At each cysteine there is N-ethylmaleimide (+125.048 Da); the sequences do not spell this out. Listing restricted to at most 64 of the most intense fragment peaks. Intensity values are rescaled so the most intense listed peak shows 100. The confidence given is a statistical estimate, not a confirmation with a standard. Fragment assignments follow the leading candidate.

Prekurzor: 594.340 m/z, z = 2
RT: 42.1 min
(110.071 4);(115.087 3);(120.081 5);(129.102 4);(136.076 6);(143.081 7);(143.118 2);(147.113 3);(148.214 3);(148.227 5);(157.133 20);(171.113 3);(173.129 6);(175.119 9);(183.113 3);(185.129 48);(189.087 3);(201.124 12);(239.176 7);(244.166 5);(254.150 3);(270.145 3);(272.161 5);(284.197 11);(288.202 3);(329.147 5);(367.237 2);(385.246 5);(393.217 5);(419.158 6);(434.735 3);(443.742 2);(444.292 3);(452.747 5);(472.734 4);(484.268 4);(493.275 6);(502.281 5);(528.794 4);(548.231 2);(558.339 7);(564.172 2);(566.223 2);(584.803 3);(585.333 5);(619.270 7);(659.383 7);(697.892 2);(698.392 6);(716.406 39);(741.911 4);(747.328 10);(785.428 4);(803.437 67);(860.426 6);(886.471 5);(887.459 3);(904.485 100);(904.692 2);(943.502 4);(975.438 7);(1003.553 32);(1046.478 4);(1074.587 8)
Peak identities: 175.119: y1; 288.202: y2; 444.292: y4; 558.339: y5; 659.383: y6; 716.406: y7; 803.437: y8; 904.485: y9; 452.747: y9^2; 1003.553: y10; 502.281: y10^2; 1074.587: y11; 185.129: b2; 284.197: b3; 385.246: b4; 698.392: y7-H2O; 785.428: y8-H2O; 393.217: y8-H2O^2; 886.471: y9-H2O; 887.459: y9-NH3; 443.742: y9-H2O^2; 493.275: y10-H2O^2; 528.794: y11-H2O^2; 367.237: b4-H2O; 157.133: a2; 585.333: precursor-H2O^2; 143.118: internal AV-CO; 171.113: internal AV; 173.129: internal VT-CO; 183.113: internal VT-H2O; 189.087: internal TS; 201.124: internal VT; 254.150: internal AVT-H2O; 272.161: internal AVT
Peptide matches:
1. LAVTSGTNGVIR (99%)
Modified residues: none
Molecular formula: C50H90N16O17
Share of listed intensity explained: 77%
Bond coverage: 10 of 11
Precursor neutral mass: 1186.665 Da
Order taken from the database: G9-V10

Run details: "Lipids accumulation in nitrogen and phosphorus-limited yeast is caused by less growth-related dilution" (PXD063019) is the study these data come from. The study's record names Yarrowia lipolytica and Rhodotorula toruloides. Conditions of this sample: strain: IFO0880; material: cells; method: label-free data-dependent acquisition, Orbitrap Fusion Lumos. Enzyme: trypsin. Fragmented using HCD.